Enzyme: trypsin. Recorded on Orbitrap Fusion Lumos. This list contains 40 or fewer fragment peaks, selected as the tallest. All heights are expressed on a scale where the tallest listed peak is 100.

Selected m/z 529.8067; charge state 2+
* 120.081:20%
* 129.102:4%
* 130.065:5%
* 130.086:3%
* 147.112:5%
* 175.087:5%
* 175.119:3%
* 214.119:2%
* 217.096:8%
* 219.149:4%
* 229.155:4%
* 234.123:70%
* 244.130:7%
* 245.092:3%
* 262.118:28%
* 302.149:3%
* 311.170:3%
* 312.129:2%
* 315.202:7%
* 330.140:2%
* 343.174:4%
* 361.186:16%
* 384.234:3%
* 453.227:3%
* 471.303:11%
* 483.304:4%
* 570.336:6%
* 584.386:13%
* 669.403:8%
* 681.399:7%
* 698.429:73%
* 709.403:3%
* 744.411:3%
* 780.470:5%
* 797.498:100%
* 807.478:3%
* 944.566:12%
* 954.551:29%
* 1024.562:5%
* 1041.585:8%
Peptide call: NFVNIRPAK (prob. 99%)
Theoretical neutral mass: 1057.6033 Da
Explained intensity: 78%
Bonds covered: 7 of 8
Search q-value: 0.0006
Measured neutral mass: 1057.599 Da
Interpreted peaks:
m/z 120.081: imm F
m/z 129.102: y(1)-H2O
m/z 130.086: y(1)-NH3
m/z 147.112: y(1)
m/z 214.119: int VN
m/z 234.123: a(2)
m/z 245.092: b(2)-NH3
m/z 262.118: b(2)
m/z 315.202: y(3)
m/z 343.174: b(3)-H2O
m/z 361.186: b(3)
m/z 384.234: int NIR
m/z 471.303: y(4)
m/z 483.304: int VNIR
m/z 584.386: y(5)
m/z 681.399: y(6)-NH3
m/z 698.429: y(6)
m/z 744.411: b(6)
m/z 780.470: y(7)-NH3
m/z 797.498: y(7)
m/z 944.566: y(8)